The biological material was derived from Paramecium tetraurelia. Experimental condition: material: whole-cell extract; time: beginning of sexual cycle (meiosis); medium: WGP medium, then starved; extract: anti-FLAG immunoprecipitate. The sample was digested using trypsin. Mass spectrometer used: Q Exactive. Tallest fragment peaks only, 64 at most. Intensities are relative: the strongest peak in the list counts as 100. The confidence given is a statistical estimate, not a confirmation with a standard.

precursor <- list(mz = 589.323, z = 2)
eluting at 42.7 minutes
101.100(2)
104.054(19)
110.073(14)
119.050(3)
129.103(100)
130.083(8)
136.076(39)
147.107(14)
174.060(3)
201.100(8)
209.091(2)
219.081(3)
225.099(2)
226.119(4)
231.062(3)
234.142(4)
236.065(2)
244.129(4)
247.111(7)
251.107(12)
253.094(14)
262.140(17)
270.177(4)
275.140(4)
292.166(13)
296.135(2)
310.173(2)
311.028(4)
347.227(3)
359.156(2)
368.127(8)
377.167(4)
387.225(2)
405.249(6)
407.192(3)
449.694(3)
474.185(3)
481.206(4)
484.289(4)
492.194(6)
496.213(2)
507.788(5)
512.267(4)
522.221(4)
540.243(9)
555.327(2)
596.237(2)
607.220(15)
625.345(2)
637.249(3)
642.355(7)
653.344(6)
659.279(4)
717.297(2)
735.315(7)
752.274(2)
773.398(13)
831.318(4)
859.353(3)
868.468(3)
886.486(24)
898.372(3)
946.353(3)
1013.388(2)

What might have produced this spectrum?
YKLMSAHLSK (prob. 99%)

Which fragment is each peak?
  104.054 imm. M
  110.073 imm. H
  129.103 y1-H2O+
  136.076 imm. Y
  234.142 y2+
  275.140 b2-NH3+
  292.166 b2+
  296.135 internal SAH
  347.227 y3+
  405.249 b3+
  484.289 y4+
  507.788 y9++
  555.327 y5+
  642.355 y6+
  773.398 y7+
  868.468 y8-H2O+
  886.486 y8+

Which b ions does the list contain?
b2 and b3.